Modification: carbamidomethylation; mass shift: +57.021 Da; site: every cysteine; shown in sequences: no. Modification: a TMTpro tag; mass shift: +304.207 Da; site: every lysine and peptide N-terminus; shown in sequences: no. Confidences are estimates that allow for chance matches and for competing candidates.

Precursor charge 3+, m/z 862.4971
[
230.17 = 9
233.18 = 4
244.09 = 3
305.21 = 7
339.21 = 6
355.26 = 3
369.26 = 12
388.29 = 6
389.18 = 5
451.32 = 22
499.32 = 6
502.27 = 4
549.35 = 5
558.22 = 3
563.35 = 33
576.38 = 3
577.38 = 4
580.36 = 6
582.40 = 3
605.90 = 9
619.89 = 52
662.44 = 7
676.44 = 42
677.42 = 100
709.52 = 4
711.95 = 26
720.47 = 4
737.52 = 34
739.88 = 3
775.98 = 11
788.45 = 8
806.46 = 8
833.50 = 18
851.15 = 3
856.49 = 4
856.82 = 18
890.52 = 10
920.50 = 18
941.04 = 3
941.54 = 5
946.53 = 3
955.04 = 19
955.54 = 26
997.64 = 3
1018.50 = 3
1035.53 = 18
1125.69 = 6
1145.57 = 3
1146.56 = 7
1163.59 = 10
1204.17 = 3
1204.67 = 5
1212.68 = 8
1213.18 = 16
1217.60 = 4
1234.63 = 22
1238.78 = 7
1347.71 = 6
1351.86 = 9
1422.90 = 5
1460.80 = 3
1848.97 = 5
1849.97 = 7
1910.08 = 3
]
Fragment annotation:
244.09  int. QD
305.21  cleaved tag
339.21  y3++
369.26  b1++
389.18  int. PYQ
451.32  y1+
499.32  b3++
502.27  int. PYQL
563.35  b4++
580.36  y2+
619.89  b5++
676.44  b6++
677.42  y3+
709.52  a1+
711.95  b7++
737.52  b1+
775.98  b8++
788.45  y4-H2O+
806.46  y4+
833.50  b9++
856.49  p-H2O+++
856.82  p-NH3+++
890.52  b10++
920.50  y5+
946.53  b11-NH3++
955.04  b11++
955.54  b11++ iso1
997.64  b3+
1018.50  y6-NH3+
1035.53  y6+
1125.69  b4+
1145.57  y7-H2O+
1146.56  y7-NH3+
1163.59  y7+
1217.60  y8-NH3+
1234.63  y8+
1238.78  b5+
1347.71  y9+
1351.86  b6+
1422.90  b7+
1460.80  y10+
1848.97  y13+
1849.97  y13+ iso1
Proposed peptide: KPYQLIAQDNEPEK
Probability: 99%
Mods: only the fixed ones
Calculated monoisotopic mass: 2584.4682 Da
Precursor error: +0.5 ppm
Intensity explained: 85%
Cleavages seen: 12 of 13

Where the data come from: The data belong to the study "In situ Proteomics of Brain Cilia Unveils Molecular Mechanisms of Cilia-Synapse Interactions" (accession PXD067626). The sample was sourced from Mus musculus. Conditions of this sample: extract: streptavidin-enriched biotinylated proteins; fraction: fraction 6. The protease here was trypsin. The fragments were produced by HCD.